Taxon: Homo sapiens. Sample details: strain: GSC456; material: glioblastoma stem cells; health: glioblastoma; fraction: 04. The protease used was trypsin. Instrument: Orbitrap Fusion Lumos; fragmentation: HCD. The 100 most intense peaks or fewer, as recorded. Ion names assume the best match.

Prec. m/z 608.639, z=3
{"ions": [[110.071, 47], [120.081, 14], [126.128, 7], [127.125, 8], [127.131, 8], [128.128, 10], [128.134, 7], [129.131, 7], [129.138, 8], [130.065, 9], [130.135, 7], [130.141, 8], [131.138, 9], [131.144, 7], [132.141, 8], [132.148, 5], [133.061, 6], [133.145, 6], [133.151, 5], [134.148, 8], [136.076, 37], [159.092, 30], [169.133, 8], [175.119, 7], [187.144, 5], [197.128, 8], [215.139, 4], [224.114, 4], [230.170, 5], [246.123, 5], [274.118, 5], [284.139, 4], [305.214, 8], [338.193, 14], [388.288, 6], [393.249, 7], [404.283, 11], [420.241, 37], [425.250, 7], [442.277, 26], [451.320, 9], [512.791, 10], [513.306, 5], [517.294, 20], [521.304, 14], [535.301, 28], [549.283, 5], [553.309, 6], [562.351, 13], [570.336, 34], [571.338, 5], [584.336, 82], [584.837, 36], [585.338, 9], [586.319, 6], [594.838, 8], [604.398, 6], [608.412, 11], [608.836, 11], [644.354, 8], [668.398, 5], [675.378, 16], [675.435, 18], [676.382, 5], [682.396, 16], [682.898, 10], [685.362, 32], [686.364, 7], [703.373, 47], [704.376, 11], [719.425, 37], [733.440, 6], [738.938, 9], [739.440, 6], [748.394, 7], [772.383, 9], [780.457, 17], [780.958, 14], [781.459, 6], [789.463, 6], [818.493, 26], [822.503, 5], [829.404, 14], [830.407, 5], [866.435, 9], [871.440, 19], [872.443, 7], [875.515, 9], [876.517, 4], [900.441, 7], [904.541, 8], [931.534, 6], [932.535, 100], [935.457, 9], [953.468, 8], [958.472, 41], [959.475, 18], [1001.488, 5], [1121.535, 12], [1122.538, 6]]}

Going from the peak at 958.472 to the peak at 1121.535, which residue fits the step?
Subtraction gives 163.063, which matches the residue mass of tyrosine (Y) (163.063).

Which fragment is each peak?
175.119 = y1 +R; 442.277 = y4 +PGL; 570.336 = y5 +Q; 685.362 = y6 +D; 871.440 = y7 +W; 958.472 = y8 +S; 1121.535 = y9 +Y; 420.241 = b1 +(tmtpro)-D; 517.294 = b2 +P; 703.373 = b3 +W; 866.435 = b4 +Y; 953.468 = b5 +S; 425.250 = y4-NH3; 553.309 = y5-NH3; 935.457 = b5-H2O; 675.378 = a3; 136.076 = Y immonium; 159.092 = W immonium; 305.214 = whole tag; 126.128 = tag reporter; 127.125 = tag reporter; 127.131 = tag reporter; 128.128 = tag reporter; 128.134 = tag reporter; 129.131 = tag reporter; 129.138 = tag reporter; 130.135 = tag reporter; 130.141 = tag reporter; 131.138 = tag reporter; 131.144 = tag reporter; 132.141 = tag reporter; 132.148 = tag reporter; 133.145 = tag reporter; 133.151 = tag reporter; 134.148 = tag reporter; 571.338 = y5 isotope; 676.382 = a3 isotope; 686.364 = y6 isotope; 704.376 = b3 isotope; 872.443 = y7 isotope; 959.475 = y8 isotope; 1122.538 = y9 isotope

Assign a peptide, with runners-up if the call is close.
(tmtpro)-DPWYSWDQPGLR
Estimated confidence: 99%
Runners-up: n/a

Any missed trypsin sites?
Zero.

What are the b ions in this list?
b1, b2, b3, b4 and b5.

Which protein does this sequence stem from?
NADH dehydrogenase [ubiquinone] 1 beta subcomplex subunit 8, mitochondrial (NDUFB8, O95169), residues 87 to 98.

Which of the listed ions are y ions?
y1, y4, y5, y6, y7, y8 and y9.